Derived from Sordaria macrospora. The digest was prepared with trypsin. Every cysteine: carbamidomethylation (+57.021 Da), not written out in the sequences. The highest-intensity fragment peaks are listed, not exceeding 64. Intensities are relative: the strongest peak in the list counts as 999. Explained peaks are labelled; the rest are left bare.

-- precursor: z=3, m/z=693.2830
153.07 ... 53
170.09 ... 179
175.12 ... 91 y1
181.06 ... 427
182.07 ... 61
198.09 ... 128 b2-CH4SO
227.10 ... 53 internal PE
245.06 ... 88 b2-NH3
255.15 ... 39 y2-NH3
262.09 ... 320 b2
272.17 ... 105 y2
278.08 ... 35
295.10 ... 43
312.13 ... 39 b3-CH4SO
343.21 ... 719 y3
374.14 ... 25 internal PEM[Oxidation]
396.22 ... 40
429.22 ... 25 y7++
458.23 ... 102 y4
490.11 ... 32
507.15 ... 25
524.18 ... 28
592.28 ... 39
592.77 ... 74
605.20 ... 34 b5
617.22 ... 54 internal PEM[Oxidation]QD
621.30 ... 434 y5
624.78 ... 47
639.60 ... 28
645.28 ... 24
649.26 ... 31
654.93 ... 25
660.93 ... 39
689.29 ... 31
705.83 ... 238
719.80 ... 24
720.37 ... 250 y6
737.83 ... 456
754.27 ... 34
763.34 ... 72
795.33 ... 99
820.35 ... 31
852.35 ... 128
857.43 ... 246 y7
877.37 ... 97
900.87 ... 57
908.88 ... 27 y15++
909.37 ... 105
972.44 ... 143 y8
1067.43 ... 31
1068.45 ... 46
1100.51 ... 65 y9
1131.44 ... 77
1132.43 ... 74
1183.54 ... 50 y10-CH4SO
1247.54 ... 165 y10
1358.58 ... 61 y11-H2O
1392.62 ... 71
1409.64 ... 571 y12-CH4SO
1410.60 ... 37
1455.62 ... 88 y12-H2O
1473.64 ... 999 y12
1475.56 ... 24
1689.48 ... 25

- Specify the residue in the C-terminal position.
  Arginine (R).

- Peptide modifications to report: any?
  Yes, as follows: oxidation on M2 and oxidation on M8.

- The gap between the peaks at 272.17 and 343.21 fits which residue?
  Here the gap is 71.04, a match for alanine (A) with its residue mass of 71.04.

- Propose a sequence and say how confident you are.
  1. NM[Oxidation]NNDPEM[Oxidation]QDHVYDAPR: confident

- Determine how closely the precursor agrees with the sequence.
  Theoretical m/z 693.2828; mass error +0.3 ppm.

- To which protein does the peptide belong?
  Rhomboid-type serine protease (SMACR_03999, A0A8S8ZP69), residues 91 to 107.

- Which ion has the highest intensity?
  Ion: y12. m/z: 1473.64. Corresponds to the last 12 residues (PEMQDHVYDAPR), charge 1+.